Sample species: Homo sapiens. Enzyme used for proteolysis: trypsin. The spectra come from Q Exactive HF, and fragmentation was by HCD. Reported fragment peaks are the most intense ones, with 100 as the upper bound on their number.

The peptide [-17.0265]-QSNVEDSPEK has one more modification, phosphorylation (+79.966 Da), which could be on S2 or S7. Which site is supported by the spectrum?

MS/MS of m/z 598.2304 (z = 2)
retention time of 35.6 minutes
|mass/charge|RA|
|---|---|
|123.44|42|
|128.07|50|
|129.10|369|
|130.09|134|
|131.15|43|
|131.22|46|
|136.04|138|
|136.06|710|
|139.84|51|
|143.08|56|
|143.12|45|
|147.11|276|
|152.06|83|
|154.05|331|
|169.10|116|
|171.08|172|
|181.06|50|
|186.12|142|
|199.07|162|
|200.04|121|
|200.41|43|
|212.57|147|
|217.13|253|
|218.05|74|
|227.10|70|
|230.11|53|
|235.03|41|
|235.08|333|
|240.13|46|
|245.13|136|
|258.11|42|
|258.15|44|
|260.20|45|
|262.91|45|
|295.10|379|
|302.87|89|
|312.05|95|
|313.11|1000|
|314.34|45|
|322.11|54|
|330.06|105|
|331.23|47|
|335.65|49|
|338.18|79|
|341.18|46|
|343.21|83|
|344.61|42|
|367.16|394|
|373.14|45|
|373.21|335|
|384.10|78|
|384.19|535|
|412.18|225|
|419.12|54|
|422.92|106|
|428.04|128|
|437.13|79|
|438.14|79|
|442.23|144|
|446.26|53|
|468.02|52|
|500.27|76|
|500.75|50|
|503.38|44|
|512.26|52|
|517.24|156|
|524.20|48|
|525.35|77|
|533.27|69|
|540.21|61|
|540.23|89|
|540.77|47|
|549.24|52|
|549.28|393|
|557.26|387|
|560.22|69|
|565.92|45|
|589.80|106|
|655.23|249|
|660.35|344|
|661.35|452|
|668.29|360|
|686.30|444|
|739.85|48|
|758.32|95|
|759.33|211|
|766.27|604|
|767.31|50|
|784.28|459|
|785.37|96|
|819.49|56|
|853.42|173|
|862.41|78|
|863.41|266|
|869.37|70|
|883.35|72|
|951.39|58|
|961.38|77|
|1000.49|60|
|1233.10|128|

On the basis of b(3) at 313.11, y(5) at 655.23 and y(6) at 784.28, the site that fits is S7, not S2. The modification resides on S7; written in full, [-17.0265]-QSNVEDS[+79.9663]PEK.

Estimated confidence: 0.99
Peak assignments:
- 313.11: b(3)
- 766.27: y(6)-H2O
- 384.19: a(4)
- 784.28: y(6)
- 686.30: y(6)-H3PO4
- 557.26: y(5)-H3PO4
- 295.10: b(3)-H2O
- 129.10: y(1)-H2O
- 373.21: y(3)
- 147.11: y(1)
- 655.23: y(5)
- 412.18: b(4)
- 171.08: a(2)
- 199.07: b(2)
- 442.23: y(4)-H3PO4
- 130.09: y(1)-NH3
- 785.37: y(7)-H3PO4
- 883.35: y(7)
- 540.21: y(4)
- 549.24: p-H3PO4++
- 181.06: b(2)-H2O
- 524.20: b(5)-NH3
- 258.15: y(2)-H2O